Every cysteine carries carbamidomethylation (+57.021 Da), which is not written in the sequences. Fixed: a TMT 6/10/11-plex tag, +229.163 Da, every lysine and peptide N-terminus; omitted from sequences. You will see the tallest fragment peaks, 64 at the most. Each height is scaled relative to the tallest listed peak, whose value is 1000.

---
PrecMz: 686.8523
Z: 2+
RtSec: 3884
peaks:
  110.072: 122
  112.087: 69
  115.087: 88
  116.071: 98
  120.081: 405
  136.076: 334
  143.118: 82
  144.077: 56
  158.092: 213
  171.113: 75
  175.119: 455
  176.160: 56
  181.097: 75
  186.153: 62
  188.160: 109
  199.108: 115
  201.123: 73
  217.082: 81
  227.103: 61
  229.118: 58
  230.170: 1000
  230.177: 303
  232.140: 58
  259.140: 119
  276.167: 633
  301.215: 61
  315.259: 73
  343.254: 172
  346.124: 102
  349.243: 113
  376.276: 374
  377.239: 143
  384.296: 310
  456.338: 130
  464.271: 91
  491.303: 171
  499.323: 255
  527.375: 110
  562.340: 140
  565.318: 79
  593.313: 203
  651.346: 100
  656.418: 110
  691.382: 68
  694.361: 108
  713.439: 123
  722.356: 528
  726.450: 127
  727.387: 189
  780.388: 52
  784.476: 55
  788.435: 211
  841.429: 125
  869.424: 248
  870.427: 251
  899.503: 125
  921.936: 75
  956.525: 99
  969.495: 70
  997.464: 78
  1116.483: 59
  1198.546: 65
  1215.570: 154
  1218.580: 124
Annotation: {"230.170": "tag ion", "276.167": "y2", "722.356": "b4", "175.119": "y1", "120.081": "imm F", "870.427": "b5 M+1", "869.424": "b5", "158.092": "y1-NH3", "593.313": "b3", "377.239": "b1", "841.429": "a5", "259.140": "y2-NH3", "349.243": "a1", "694.361": "a4", "346.124": "int. SEE", "651.346": "y5", "464.271": "b2", "565.318": "a3", "112.087": "imm R-NH3", "780.388": "y6"}
Top hit: FSEEFVETR
Confidence: 99%
Lower-ranked matches: nothing close
Calculated monoisotopic mass: 1371.6873 Da
Precursor mass error: +2.0 ppm
Protein: Sorting nexin-30 (SNX30, Q5VWJ9)
Location: 168-176
Species: Homo sapiens
Residues the ladder does not order: V6-E7

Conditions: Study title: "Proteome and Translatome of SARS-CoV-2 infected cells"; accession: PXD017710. Sample origin: Homo sapiens. Recorded for this sample: run type: fraction series; material: cells; fraction: 2. Digestion of the proteins employed trypsin. Data were collected with HCD fragmentation on Q Exactive HF.